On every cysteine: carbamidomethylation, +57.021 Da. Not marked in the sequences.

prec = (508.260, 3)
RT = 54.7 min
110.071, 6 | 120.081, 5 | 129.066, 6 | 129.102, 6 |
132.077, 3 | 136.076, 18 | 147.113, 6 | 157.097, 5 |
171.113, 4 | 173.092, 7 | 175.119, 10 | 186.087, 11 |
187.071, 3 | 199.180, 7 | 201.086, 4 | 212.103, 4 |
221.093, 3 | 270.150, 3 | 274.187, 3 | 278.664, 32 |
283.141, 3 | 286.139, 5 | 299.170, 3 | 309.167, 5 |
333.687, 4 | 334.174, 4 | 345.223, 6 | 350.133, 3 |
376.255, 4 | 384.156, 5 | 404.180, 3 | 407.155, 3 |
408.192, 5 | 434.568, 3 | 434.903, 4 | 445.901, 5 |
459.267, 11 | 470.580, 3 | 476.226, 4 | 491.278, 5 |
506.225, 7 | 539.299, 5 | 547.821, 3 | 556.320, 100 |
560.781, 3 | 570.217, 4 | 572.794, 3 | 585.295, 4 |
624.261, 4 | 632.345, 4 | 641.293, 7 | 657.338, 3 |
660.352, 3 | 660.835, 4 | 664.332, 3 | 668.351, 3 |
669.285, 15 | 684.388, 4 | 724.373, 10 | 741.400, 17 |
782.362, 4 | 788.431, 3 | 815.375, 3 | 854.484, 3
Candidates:
1. VGEYGYLGQPNAVR (99%)
Formula: C68H103N19O21
Share of listed intensity explained: 68%
Backbone bonds with an ion: 10 of 13
Protein: Homeobox protein Hox-A1 (HOXA1, P49639)
Neutral mass: 1521.758 Da
Residues whose order the peaks leave open: V1-G2, Y4-G5, G8-Q9
Explained peaks: [(556.320, "y5"), (278.664, "y5²⁺"), (136.076, "Imm-Y"), (741.400, "y7"), (669.285, "b6"), (186.087, "int GQ"), (459.267, "y4"), (175.119, "y1"), (724.373, "y7-NH3"), (641.293, "a6"), (506.225, "b5"), (345.223, "y3"), (129.102, "a2"), (157.097, "b2"), (384.156, "int YGY"), (286.139, "b3"), (334.174, "int GYL"), (212.103, "int PN"), (171.113, "int LG"), (299.170, "int LGQ"), (854.484, "y8"), (350.133, "int GEY"), (187.071, "int GE"), (274.187, "y2"), (221.093, "int YG"), (283.141, "int GQP"), (407.155, "int GEYG"), (270.150, "y5-NH3²⁺")]

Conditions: Organism(s): Homo sapiens. The digesting enzyme was trypsin. Acquired with HCD fragmentation.